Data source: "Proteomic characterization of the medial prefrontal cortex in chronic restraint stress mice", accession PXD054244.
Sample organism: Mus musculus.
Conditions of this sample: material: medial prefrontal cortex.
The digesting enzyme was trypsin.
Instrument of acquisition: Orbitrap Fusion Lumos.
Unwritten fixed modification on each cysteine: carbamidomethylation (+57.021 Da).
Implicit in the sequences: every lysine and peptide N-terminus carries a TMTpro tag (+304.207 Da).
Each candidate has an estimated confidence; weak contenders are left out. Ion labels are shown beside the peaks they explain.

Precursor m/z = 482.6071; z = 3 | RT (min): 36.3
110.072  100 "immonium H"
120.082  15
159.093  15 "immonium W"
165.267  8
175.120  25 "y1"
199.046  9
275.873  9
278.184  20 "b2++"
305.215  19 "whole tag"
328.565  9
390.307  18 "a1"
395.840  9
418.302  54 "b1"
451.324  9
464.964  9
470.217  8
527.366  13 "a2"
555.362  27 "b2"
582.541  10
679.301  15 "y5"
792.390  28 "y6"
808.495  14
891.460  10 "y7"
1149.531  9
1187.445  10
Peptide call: LHVLCTGWR [0.99]
Mods: only the fixed ones
Molecular formula: C59[13C]7H105N17[15N]2O15S
Intensity explained: 73%
Cleavages seen: 5 of 8
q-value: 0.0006
Source protein: Elongator complex protein 1 (Elp1, Q7TT37)
Residues: 359-367
Protein's organism: Mus musculus
Residues whose order the peaks leave open: C5-W8